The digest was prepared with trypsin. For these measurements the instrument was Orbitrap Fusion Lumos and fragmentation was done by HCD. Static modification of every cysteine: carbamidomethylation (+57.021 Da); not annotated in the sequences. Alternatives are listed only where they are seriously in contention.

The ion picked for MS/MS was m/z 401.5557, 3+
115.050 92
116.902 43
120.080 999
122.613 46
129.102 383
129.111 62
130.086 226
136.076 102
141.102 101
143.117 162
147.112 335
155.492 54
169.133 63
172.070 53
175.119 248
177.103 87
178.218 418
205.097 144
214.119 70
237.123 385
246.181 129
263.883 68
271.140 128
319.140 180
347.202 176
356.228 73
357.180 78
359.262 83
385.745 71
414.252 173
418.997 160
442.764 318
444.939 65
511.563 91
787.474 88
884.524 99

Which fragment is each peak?
- 147.11: y1
- 246.18: y2
- 359.26: y3
- 787.47: y6
- 884.52: y7
- 442.76: y7++
- 205.10: b2
- 319.14: b3
- 129.10: y1-H2O
- 130.09: y1-NH3
- 177.10: a2
- 356.23: internal-K(gg)L
- 120.08: imm(F)

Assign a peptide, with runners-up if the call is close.
#1 FGNPGEK(gg)LVK (99%)

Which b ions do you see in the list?
b2 and b3.